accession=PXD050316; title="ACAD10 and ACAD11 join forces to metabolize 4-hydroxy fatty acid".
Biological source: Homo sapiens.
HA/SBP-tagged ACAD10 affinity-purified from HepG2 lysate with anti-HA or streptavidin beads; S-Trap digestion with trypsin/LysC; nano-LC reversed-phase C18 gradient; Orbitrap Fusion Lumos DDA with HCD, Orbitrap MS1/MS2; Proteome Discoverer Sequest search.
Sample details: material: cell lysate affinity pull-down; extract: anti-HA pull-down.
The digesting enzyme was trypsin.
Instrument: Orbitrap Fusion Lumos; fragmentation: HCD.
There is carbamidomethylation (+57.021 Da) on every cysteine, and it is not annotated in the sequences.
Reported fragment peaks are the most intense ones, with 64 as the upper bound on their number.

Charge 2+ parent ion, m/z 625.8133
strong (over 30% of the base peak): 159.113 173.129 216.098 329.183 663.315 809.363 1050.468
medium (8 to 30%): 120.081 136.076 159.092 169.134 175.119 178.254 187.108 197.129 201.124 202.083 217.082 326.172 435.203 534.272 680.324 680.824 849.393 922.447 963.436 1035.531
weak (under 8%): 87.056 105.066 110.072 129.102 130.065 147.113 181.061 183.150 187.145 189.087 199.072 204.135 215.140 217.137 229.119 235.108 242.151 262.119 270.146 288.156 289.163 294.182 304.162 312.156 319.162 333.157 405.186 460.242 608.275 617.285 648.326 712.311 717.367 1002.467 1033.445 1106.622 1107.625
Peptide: SQLLPYMENR (99%)
Calculated monoisotopic mass: 1249.6125 Da
Backbone bonds with an ion: 6 of 9
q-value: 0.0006
Species: Homo sapiens
Cleavage: one end was not made by the enzyme
Order not shown by the fragments: S1-Q2, Y6-E8
Fragment assignments: 809.363 y6, 216.098 b2, 329.183 b3, 922.447 y7, 1035.531 y8, 175.119 y1, 136.076 Y immonium, 199.072 b2-NH3, 312.156 b3-NH3, 289.163 y2, 405.186 y6(2+), 712.311 y5, 87.056 N immonium